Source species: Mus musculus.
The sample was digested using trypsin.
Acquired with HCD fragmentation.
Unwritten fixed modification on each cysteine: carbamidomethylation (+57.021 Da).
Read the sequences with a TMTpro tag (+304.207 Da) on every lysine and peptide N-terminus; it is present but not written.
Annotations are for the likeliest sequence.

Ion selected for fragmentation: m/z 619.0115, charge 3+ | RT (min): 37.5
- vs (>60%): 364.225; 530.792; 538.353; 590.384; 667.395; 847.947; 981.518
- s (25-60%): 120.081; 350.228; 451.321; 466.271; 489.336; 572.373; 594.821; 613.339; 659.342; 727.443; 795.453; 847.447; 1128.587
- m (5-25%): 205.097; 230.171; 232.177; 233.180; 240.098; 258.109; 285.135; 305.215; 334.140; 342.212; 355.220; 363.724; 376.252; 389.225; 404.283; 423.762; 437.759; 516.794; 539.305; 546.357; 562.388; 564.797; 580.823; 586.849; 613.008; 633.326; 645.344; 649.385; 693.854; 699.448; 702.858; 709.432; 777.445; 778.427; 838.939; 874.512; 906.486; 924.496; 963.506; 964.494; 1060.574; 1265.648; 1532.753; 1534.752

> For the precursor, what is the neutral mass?
First m/z − 1.00728, then × 3: 1854.013 Da.

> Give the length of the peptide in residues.
11 residues.

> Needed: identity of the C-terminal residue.
Lysine (K)

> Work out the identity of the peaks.
120.081 = immonium F; 205.097 = int. FG; 240.098 = int. EQ-H2O; 258.109 = int. EQ; 285.135 = int. HF; 305.215 = whole tag; 334.140 = int. FGE; 355.220 = b4-H2O 2+; 364.225 = b4 2+; 376.252 = b1; 389.225 = y4-H2O 2+; 437.759 = b5 2+; 451.321 = y1; 466.271 = b6 2+; 489.336 = b2; 530.792 = b7 2+; 538.353 = y2; 562.388 = a3; 564.797 = y7 2+; 572.373 = b3-H2O; 590.384 = b3; 594.821 = b8 2+; 613.008 = precursor-H2O 3+; 613.339 = precursor-NH3 3+; 633.326 = y8 2+; 649.385 = y3-H2O; 659.342 = b9 2+; 667.395 = y3; 693.854 = b10-H2O 2+; 699.448 = a4; 702.858 = b10 2+; 709.432 = b4-H2O; 727.443 = b4; 777.445 = y4-H2O; 778.427 = y4-NH3; 795.453 = y4; 874.512 = b5; 906.486 = y5-H2O; 924.496 = y5; 963.506 = y6-H2O; 964.494 = y6-NH3; 981.518 = y6; 1060.574 = b7; 1128.587 = y7; 1265.648 = y8

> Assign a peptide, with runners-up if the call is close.
- ALTHFGEQESK, probability 99%

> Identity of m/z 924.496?
At m/z 924.496: y5, corresponding to the last 5 residues (EQESK), charge 1+.

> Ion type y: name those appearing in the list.
y1, y2, y3, y4, y5, y6, y7 and y8.

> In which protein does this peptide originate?
Disheveled-associated activator of morphogenesis 2 (Daam2, Q80U19), residues 989 to 999.

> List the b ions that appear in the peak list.
b1, b2, b3, b4, b5, b6, b7, b8, b9 and b10.